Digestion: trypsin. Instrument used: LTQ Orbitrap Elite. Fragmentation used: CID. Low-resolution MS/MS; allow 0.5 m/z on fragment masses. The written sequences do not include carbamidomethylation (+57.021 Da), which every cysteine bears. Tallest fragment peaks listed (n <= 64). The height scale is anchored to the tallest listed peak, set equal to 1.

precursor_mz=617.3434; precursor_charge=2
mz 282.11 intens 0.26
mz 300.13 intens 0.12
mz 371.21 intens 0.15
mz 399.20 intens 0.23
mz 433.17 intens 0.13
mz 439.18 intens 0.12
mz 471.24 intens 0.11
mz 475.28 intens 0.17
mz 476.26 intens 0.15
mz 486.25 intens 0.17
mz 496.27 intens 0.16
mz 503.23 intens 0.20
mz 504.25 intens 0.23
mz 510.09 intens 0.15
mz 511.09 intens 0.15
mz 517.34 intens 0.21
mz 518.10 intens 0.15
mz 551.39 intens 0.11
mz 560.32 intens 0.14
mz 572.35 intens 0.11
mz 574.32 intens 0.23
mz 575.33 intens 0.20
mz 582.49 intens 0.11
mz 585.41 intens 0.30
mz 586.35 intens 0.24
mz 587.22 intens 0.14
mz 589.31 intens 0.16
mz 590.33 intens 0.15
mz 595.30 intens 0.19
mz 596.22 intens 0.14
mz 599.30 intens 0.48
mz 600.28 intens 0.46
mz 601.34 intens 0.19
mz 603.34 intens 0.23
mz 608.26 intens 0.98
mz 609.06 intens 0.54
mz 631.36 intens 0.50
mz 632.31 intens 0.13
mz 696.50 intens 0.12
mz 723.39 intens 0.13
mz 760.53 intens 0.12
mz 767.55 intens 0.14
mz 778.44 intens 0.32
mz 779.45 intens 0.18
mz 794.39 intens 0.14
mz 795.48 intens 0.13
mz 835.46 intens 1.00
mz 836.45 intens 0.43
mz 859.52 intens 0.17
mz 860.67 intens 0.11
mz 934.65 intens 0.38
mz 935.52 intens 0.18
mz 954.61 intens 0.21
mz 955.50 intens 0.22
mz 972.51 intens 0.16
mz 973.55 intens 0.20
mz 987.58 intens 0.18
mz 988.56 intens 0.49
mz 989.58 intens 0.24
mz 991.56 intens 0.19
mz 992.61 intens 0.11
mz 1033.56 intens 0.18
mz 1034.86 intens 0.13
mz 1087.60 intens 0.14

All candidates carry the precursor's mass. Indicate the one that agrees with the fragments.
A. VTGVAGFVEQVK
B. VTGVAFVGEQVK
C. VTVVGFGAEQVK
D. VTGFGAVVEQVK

C.

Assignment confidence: very high
Peaks accounted for:
| m/z | ion |
|---|---|
| 835.46 | y8 |
| 608.26 | precursor-H2O^2 |
| 631.36 | y6 |
| 988.56 | b10 |
| 836.45 | y8 M+1 |
| 934.65 | y9 |
| 778.44 | y7 |
| 585.41 | b6-H2O |
| 282.11 | b3-H2O |
| 989.58 | b10 M+1 |
| 399.20 | b4 |
| 603.34 | b6 |
| 574.32 | y5 |
| 517.34 | y10^2 |
| 503.23 | y4 |
| 1033.56 | y10 |
| 935.52 | y9 M+1 |
| 779.45 | y7 M+1 |
| 486.25 | y4-NH3 |
| 371.21 | a4 |
| 1087.60 | b11 |
| 632.31 | y6 M+1 |
| 300.13 | b3 |